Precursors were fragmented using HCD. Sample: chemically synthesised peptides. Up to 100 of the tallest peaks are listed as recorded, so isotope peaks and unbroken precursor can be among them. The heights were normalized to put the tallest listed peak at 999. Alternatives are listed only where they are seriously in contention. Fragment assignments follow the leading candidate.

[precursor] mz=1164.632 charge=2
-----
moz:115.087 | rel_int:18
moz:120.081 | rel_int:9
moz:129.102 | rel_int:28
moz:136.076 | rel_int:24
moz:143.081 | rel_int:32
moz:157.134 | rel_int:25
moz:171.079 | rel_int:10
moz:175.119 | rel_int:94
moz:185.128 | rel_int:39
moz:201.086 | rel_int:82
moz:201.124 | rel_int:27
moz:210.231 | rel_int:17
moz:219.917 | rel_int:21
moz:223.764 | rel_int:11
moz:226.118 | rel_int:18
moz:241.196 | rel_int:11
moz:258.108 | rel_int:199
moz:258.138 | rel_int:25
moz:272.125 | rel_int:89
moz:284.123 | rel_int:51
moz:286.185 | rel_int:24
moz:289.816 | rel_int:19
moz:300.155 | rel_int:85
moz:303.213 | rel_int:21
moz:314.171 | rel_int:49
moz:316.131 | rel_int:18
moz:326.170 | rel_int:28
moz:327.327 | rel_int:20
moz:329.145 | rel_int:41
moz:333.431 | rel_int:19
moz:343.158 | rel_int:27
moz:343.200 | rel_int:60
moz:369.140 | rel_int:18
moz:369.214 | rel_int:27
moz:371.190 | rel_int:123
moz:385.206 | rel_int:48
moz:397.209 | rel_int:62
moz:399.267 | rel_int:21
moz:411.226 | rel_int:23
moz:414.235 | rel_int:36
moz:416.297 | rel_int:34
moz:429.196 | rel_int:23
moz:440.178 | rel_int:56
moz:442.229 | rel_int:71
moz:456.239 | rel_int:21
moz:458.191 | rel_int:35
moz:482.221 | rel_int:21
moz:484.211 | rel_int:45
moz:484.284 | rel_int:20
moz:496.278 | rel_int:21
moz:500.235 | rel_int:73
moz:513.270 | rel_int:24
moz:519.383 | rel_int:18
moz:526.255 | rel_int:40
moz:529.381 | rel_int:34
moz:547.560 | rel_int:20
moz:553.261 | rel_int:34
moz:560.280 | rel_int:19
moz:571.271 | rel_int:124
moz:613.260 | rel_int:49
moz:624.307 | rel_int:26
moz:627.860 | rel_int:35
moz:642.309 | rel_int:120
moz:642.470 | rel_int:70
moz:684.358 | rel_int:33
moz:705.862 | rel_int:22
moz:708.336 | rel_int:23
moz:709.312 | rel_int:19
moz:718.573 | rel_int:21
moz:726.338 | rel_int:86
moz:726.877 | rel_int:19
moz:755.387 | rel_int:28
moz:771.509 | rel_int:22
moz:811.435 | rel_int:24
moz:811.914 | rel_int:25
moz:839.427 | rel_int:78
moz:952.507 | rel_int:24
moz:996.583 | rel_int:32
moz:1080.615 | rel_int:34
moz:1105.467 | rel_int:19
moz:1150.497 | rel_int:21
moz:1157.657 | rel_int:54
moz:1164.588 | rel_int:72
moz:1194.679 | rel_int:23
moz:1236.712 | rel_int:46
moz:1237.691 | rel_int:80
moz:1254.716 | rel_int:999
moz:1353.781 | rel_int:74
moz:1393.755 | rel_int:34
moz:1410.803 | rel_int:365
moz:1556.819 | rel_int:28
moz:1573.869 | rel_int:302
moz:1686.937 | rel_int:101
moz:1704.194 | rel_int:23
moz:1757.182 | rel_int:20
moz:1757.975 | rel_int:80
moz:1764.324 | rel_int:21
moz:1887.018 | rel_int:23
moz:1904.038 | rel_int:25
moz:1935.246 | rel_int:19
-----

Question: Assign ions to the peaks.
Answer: 175.119 y1 +R, 303.213 y2 +K, 416.297 y3 +L, 529.381 y4 +L, 642.470 y5 +L, 771.509 y6 +E, 1157.657 y10, 1254.716 y11 +P, 627.860 y11++, 1353.781 y12 +V, 1410.803 y13 +G, 1573.869 y14 +Y, 1686.937 y15 +L, 1757.975 y16 +A, 1887.018 y17 +E, 143.081 b2 +AA, 258.108 b3 +D, 371.190 b4 +L, 442.229 b5 +A, 571.271 b6 +E, 642.309 b7 +A, 755.387 b8 +L, 286.185 y2-NH3, 399.267 y3-NH3, 996.583 y8-NH3, 1236.712 y11-H2O, 1237.691 y11-NH3, 553.261 b6-H2O, 115.087 a2, 343.200 a4, 414.235 a5, 157.134 int. LA-CO, 185.128 int. LA, 201.086 int. AE, 272.125 int. AEA, 300.155 int. ADL, 314.171 int. LAE, 385.206 int. LAEA, 429.196 int. DLAE, 484.211 int. PGSNQ, 613.260 int. PGSNQE, 136.076 Imm-Y

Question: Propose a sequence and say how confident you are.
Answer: AADLAEALYGVPGSNQELLLKR [0.99]

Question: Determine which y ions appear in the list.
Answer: y1, y2, y3, y4, y5, y6, y10, y11, y12, y13, y14, y15, y16 and y17.

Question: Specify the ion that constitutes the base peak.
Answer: At m/z 1254.716: y11, corresponding to the last 11 residues (PGSNQELLLKR), charge 1+.